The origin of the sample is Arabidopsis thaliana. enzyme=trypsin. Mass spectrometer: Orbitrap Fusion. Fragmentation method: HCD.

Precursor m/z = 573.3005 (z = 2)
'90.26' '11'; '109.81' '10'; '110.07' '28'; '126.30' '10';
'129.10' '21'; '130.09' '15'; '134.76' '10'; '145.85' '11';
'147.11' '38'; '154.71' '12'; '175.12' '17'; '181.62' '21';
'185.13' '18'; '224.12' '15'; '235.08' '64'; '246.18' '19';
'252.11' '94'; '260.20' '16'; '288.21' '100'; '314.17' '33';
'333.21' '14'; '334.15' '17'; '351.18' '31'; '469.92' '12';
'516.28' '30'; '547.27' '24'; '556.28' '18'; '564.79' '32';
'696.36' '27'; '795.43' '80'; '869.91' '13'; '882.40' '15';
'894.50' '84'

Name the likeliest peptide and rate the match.
NHVVESFSVK, 0.99

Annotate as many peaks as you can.
147.11: y_1, 246.18: y_2, 333.21: y_3, 696.36: y_6, 795.43: y_7, 894.50: y_8, 516.28: y_9^2+, 252.11: b_2, 351.18: b_3, 129.10: y_1-H2O, 130.09: y_1-NH3, 235.08: b_2-NH3, 334.15: b_3-NH3, 224.12: a_2, 564.79: parent-NH3^2+, 110.07: imm. H

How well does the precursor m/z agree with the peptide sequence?
Theoretical m/z = 573.3011, thus error = -1.1 ppm.

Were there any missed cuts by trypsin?
Zero.

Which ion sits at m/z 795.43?
m/z: 795.43 | Ion: y_7 | Description: the last 7 residues (VESFSVK), charge 1+